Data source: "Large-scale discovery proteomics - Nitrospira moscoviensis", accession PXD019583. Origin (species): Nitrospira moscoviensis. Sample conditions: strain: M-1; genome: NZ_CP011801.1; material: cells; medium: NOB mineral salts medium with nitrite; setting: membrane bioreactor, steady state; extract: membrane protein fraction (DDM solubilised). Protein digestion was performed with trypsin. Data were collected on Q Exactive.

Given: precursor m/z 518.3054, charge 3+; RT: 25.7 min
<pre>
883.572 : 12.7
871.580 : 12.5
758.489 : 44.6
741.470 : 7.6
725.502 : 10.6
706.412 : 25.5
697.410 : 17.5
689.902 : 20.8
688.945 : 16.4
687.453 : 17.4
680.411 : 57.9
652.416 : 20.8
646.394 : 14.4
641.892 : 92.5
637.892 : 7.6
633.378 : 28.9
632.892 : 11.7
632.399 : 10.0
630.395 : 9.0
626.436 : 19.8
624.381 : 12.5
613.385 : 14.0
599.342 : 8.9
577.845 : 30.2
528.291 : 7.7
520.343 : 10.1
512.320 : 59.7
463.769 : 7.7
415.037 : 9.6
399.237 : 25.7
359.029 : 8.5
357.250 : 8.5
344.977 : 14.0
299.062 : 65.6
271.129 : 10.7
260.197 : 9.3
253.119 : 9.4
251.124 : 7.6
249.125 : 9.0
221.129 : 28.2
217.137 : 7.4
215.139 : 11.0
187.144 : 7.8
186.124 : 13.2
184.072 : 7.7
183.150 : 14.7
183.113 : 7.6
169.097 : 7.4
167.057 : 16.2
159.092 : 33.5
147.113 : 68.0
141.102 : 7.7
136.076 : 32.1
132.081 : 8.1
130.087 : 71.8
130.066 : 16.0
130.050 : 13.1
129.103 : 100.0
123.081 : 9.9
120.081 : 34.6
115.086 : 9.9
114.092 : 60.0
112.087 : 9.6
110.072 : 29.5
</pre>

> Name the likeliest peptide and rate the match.
* [Formyl]-IEGWRGTVIRPIK (90%)

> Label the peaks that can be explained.
* 112.09 = imm R-NH3
* 114.09 = a1
* 129.10 = y1-H2O
* 130.09 = y1-NH3
* 147.11 = y1
* 159.09 = imm W
* 253.12 = b2-H2O
* 260.20 = y2
* 271.13 = b2
* 357.25 = y3
* 520.34 = y9 2+
* 613.39 = y10 2+
* 626.44 = y5
* 632.89 = y11-H2O 2+
* 633.38 = y11-NH3 2+
* 641.89 = y11 2+
* 697.41 = y12-H2O 2+
* 706.41 = y12 2+
* 725.50 = y6
* 883.57 = y8

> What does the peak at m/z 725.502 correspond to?
It is y6 at m/z 725.502: the last 6 residues (VIRPIK), charge 1+.